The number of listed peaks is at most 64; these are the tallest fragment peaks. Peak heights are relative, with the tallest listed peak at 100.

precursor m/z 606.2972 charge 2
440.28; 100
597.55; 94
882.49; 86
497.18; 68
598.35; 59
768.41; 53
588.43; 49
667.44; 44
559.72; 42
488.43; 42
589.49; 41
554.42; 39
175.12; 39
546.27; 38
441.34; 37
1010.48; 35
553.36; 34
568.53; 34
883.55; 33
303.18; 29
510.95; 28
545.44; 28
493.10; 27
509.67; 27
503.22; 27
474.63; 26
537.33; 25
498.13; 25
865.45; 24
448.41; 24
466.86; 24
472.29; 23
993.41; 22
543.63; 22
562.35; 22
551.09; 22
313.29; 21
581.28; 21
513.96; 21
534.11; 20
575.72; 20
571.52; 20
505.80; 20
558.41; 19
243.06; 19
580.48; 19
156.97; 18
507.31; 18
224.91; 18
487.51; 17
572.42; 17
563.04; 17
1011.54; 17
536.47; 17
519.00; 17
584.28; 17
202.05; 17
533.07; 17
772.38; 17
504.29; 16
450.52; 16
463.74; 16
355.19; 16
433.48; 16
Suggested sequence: SNQNTNIHQR
P(correct): 0.99
Mods: none
Theoretical neutral mass: 1210.5803 Da
Mass error: -0.4 ppm
Observed mass: 1210.580 Da
Identified fragments: 175.12 = y1, 202.05 = b2, 303.18 = y2, 440.28 = y3, 441.34 = y3 M+1, 505.80 = y8++, 553.36 = y4, 563.04 = y9++, 597.55 = precursor-H2O++, 667.44 = y5, 768.41 = y6, 772.38 = b7, 865.45 = y7-NH3, 882.49 = y7, 883.55 = y7 M+1, 1010.48 = y8, 1011.54 = y8 M+1

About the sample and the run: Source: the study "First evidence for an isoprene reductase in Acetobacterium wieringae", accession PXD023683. Sample details: organism: enrichment culture (Acetobacterium wieringae and Comamonas sp.); material: cells; medium: H2/bicarbonate minimal medium; treatment: no isoprene; time: 10 days. The proteins underwent trypsin digestion. Spectra from Orbitrap Fusion Lumos, fragmentation method HCD. Expect fragment mass errors of up to 0.5 m/z.